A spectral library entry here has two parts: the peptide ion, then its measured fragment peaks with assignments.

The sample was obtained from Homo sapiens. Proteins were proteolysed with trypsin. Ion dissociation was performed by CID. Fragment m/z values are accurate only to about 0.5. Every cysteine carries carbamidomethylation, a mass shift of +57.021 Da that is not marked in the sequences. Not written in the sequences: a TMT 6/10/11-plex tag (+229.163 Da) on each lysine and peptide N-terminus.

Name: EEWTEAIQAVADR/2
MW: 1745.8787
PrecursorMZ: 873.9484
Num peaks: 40
359.20 27 b1
376.25 26
460.16 20 y4 or a2
488.19 53 b2
659.24 23 y6
674.16 28 b3
731.14 23
772.30 36 y7
775.32 25 b4
816.92 19
824.70 45
841.20 23
843.27 67 y8
844.37 30 y8 isotope
847.63 21
851.80 22
852.59 19
853.91 21
856.07 56
857.27 32
862.52 40
865.01 100 p-H2O++
904.34 48 b5
930.81 24
972.34 23 y9
975.32 56 b6
1073.46 36 y10
1088.74 59
1122.61 17
1216.46 26 b8
1259.56 49 y11
1260.47 17 y11 isotope
1287.69 18 b9
1388.68 34 y12
1572.84 50 b12
1588.96 18
1589.90 27
1590.84 22
1591.82 34
1593.01 24
How sure: 99%

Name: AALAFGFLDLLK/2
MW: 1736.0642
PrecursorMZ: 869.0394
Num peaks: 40
372.16 29 b2
376.22 71 y1
485.24 50 b3
489.23 33 y2
556.23 32 b4
602.39 67 y3
603.25 20 y3 isotope
703.22 36 b5
704.33 17 b5 isotope
717.39 21 y4
760.42 23 b6
792.40 18
803.06 22
812.06 16
816.12 19
830.59 27 y5
833.69 19
837.51 22
838.30 25
841.09 22
842.52 27
843.50 16
845.32 19
846.34 19
850.34 21
851.29 100
854.44 25
856.39 19
857.20 32
858.12 27
859.44 24
860.19 22 p-H2O++
898.35 24
977.73 21
1020.29 16
1021.30 23
1034.52 37 y7
1106.04 17
1135.56 56 b9
1181.55 38 y8
How sure: 99%

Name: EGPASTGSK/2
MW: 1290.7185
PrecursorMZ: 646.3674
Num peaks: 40
230.16 55
331.13 34 a1
359.22 65 b1
376.14 26 y1
416.22 30 b2
446.18 23 y2-NH3
520.11 33 y3
541.63 12
556.07 16
575.18 36
584.12 20 b4
588.53 15
602.17 14
614.18 21
616.09 12
618.17 35
621.26 34 y4
624.56 31
628.21 49
629.24 17
631.44 21
637.53 100 p-H2O++
671.16 13 b5
708.37 32 y5
772.19 19 b6
829.19 20 b7
846.52 21
876.50 32 y7
933.38 81 y8
934.38 30 y8 isotope
1005.39 23
1062.35 30
1117.17 14
1118.20 11
1133.47 41
1134.46 88
1135.48 46
1136.41 74
1137.45 58
1138.56 11
How sure: 99%

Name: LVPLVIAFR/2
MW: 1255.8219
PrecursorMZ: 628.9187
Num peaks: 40
230.04 18
315.30 12 a1
343.14 49 b1
376.20 26
383.15 10
430.41 35
436.28 15
441.21 11
442.36 64 b2
489.20 19 y4-NH3
499.16 23
539.37 8 b3
550.59 10
551.24 9
569.07 9
577.40 36
578.32 8
586.30 19
607.42 8
611.27 43
614.11 10
618.41 8
619.87 35 p-H2O++
642.22 7
652.40 10 b4
671.51 29
706.62 9
751.34 27 b5
761.99 9
815.52 100 y7
818.34 18
859.27 18
860.20 15
864.47 16 b6
914.54 32 y8
935.44 16 b7
1027.66 9
1099.51 14
1101.53 18
1102.70 11
How sure: 99%